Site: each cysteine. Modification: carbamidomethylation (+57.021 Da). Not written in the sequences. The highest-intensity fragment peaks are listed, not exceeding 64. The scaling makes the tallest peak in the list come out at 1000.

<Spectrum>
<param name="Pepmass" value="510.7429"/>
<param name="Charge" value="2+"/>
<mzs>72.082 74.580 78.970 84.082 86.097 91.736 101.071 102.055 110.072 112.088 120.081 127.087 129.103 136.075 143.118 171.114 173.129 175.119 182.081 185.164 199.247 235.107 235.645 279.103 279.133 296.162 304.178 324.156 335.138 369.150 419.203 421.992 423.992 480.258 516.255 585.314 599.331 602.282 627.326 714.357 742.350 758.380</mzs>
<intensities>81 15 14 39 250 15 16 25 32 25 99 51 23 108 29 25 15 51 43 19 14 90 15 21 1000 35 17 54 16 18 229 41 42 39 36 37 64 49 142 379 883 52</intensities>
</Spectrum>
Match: DFRPPEPY (0.95)
Modifications: none
Monoisotopic mass: 1019.4712 Da
Error: +0.0 ppm
Bonds covered: 5 of 7
Organism: Pseudomonas aeruginosa
Precursor neutral mass: 1019.471 Da
Specificity: one end was not made by the enzyme
Residues the ladder does not order: D1-F2, P5-E6
Peak labels: imm E at 102.055; imm R-NH3 at 112.088; imm F at 120.081; imm Y at 136.075; y1 at 182.081; a2 at 235.107; y2 at 279.133; int. FR at 304.178; int. PPE at 324.156; b3 at 419.203; int. RPPE at 480.258; b4 at 516.255; y5 at 602.282; a6 at 714.357; b6 at 742.350; y6 at 758.380

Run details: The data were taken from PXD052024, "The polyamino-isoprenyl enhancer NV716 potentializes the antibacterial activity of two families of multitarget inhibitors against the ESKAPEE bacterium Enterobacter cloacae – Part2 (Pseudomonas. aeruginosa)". The sample was prepared from Pseudomonas aeruginosa BWHPSA046. Recorded for this sample: strain: PAO1; material: total cell lysate; extract: streptavidin enrichment of desthiobiotin-clicked proteins. Protein cleavage by trypsin. Instrument: Q Exactive Plus. Multiply charged fragments may be listed at their singly charged m/z, since the data were charge-deconvoluted.